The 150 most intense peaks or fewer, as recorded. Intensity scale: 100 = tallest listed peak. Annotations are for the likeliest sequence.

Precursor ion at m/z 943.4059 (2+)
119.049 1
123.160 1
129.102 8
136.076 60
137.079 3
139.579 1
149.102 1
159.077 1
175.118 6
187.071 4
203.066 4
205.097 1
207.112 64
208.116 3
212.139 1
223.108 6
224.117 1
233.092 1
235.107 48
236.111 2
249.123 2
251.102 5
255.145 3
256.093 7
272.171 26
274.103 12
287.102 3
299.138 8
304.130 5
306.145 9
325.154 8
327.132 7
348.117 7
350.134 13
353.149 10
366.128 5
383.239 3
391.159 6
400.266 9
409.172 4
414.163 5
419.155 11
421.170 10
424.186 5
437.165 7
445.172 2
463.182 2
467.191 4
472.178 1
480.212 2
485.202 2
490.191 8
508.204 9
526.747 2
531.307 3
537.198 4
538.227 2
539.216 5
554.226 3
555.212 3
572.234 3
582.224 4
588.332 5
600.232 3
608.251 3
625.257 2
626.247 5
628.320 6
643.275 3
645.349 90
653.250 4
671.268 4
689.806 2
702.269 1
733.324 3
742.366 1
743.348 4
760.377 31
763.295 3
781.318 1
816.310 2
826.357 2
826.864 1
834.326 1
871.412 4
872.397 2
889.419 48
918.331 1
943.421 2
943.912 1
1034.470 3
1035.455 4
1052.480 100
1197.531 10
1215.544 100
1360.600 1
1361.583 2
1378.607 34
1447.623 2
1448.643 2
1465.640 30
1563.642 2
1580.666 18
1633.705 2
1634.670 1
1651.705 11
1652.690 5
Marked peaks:
175.118 y1 +R
272.171 y2 +P
400.266 y3 +K
531.307 y4 +M
588.332 y5 +G
645.349 y6 +G
760.377 y7 +D
889.419 y8 +E
1052.480 y9 +Y
526.747 y9++
1215.544 y10 +Y
1378.607 y11 +Y
689.806 y11++
1465.640 y12 +S
733.324 y12++
1580.666 y13 +D
1651.705 y14 +A
826.357 y14++
235.107 b2 +AY
306.145 b3 +A
421.170 b4 +D
508.204 b5 +S
671.268 b6 +Y
834.326 b7 +Y
255.145 y2-NH3
383.239 y3-NH3
628.320 y6-NH3
742.366 y7-H2O
743.348 y7-NH3
871.412 y8-H2O
872.397 y8-NH3
1034.470 y9-H2O
1035.455 y9-NH3
1197.531 y10-H2O
1360.600 y11-H2O
1361.583 y11-NH3
1447.623 y12-H2O
1563.642 y13-NH3
1633.705 y14-H2O
1634.670 y14-NH3
490.191 b5-H2O
653.250 b6-H2O
207.112 a2
643.275 a6
159.077 internal-AD-CO
187.071 internal-AD
203.066 internal-DS
223.108 internal-SY-CO
233.092 internal-SY-H2O
251.102 internal-SY
256.093 internal-ADS-H2O
274.103 internal-ADS
299.138 internal-YY-CO
327.132 internal-YY
348.117 internal-DSY-H2O
350.134 internal-YAD
366.128 internal-DSY
414.163 internal-SYY
437.165 internal-YADS
136.076 imm Y
137.079 imm Y iso1
208.116 a2 iso1
236.111 b2 iso1
826.864 y14++ iso1
Peptide: AYADSYYYEDGGMKPR (confident)
Modifications: none | Calculated mass: 1884.7989 Da | Precursor mass error: -0.9 ppm | Matched intensity: 87% | Bond coverage: 14 of 15 | Observed mass: 1884.797 Da

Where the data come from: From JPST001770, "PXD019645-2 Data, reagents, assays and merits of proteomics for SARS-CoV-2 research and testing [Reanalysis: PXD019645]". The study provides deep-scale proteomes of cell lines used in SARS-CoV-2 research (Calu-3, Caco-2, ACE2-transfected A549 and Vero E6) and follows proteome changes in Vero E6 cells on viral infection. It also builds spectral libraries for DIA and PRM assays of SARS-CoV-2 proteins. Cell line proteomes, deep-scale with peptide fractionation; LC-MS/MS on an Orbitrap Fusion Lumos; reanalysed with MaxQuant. Digested with trypsin. The spectra were recorded on Orbitrap Fusion Lumos.